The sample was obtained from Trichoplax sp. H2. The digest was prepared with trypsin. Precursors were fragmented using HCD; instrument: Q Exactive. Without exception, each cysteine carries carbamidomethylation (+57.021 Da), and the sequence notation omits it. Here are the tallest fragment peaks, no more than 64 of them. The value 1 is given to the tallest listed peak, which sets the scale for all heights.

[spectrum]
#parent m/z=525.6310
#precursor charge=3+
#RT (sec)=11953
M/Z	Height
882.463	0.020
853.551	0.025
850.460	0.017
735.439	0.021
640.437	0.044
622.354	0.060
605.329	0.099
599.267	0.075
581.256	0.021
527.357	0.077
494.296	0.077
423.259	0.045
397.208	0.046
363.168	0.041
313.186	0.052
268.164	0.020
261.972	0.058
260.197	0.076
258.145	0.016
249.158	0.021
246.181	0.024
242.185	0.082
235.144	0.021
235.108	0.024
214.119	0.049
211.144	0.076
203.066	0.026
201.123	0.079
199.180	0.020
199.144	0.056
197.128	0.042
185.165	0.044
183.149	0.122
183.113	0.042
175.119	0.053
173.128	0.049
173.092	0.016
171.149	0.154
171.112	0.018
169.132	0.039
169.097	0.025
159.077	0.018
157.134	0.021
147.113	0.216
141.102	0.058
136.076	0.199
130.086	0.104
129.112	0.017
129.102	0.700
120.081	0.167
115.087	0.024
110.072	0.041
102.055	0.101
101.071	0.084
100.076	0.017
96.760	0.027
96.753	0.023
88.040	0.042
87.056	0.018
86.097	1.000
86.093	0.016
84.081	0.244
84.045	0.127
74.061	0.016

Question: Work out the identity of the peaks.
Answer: y1 (147.113), y1^2+ (74.061), y2 (260.197), y3 (423.259), y4 (494.296), y5 (622.354), y6 (735.439), y7 (850.460), b2 (242.185), y1-H2O (129.102), y1-NH3 (130.086), y5-NH3 (605.329), internal PLG (268.164), internal QAY (363.168), internal PLGE (397.208), internal PLGESD (599.267), imm E-H2O (84.045), imm K-NH3 (84.081), imm L/I (86.097), imm D (88.040), imm Q (101.071), imm E (102.055), imm Y (136.076)

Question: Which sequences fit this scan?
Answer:
  LKPLGESDLQAYLK - 99%
Another precursor seems to contribute: VVNVIPVIAK [z=2] - b2 (199.144), b3 (313.186), y5 (527.357), y6 (640.437), y8 (853.551)